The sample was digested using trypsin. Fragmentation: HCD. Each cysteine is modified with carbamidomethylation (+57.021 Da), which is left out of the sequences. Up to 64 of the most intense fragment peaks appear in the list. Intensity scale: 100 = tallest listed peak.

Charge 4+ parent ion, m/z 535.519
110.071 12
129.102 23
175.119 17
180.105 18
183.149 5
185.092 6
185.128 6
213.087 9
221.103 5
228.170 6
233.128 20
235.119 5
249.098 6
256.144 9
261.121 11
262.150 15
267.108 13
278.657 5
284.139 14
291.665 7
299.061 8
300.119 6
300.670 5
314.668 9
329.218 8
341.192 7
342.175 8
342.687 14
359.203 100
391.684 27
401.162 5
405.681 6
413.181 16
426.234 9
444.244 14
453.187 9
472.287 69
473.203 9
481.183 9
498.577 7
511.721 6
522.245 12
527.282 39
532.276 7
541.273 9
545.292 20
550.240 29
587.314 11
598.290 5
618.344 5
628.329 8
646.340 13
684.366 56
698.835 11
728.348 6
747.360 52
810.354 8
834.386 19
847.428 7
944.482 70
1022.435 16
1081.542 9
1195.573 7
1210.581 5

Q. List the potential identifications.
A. KVTN[Deamidated]TTPWEHPYPDLPSR
Match confidence: 0.99

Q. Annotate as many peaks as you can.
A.
175.119	y1
262.150	y2
359.203	y3
180.105	y3(2+)
472.287	y4
587.314	y5
684.366	y6
342.687	y6(2+)
847.428	y7
944.482	y8
1081.542	y9
541.273	y9(2+)
1210.581	y10
698.835	y11(2+)
747.360	y12(2+)
498.577	y12(3+)
228.170	b2
329.218	b3
444.244	b4
545.292	b5
646.340	b6
1195.573	b10
598.290	b10(2+)
728.348	b12(2+)
834.386	b14(2+)
341.192	y3-H2O
342.175	y3-NH3
426.234	b4-H2O
527.282	b5-H2O
628.329	b6-H2O
314.668	b6-H2O(2+)
618.344	a6
185.092	PS internal
213.087	PD internal
233.128	PY-CO internal
235.119	HP internal
249.098	EH-H2O internal
256.144	PW-CO internal
261.121	PY internal
267.108	EH internal
284.139	PW internal
413.181	PWE internal
453.187	WEH internal
473.203	PYPD internal
550.240	PWEH internal
810.354	PWEHPY internal
110.071	imm H

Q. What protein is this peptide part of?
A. Tripartite motif-containing protein 16-like protein (TRIM16L, Q309B1), residues 178 to 195 (shared; other genes: 1).